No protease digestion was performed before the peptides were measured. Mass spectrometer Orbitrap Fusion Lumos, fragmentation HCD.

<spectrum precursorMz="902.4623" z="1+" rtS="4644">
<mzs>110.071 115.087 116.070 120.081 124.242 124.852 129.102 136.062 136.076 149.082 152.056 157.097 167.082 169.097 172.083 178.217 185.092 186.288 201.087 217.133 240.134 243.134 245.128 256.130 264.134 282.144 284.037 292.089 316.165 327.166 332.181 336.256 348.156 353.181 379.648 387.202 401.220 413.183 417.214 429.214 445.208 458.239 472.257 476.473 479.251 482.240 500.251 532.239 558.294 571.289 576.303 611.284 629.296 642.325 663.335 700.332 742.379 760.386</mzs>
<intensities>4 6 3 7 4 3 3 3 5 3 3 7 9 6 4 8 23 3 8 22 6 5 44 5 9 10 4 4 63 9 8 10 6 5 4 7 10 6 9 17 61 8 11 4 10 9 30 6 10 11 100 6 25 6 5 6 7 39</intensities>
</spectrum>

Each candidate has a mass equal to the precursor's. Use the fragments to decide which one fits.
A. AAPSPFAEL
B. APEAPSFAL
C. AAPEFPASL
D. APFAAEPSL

Answer: A, AAPSPFAEL.

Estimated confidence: 0.99
Fragment assignments: 332.181: y3, 479.251: y4, 576.303: y5, 663.335: y6, 760.386: y7, 240.134: b3, 327.166: b4, 571.289: b6, 642.325: b7, 243.134: y2-H2O, 558.294: y5-H2O, 742.379: y7-H2O, 115.087: a2, 256.130: internal-APS, 264.134: internal-PSP-H2O, 282.144: internal-PSP, 316.165: internal-PFA, 348.156: internal-FAE, 353.181: internal-APSP, 429.214: internal-PSPF, 445.208: internal-PFAE, 500.251: internal-PSPFA, 629.296: internal-PSPFAE, 120.081: imm. F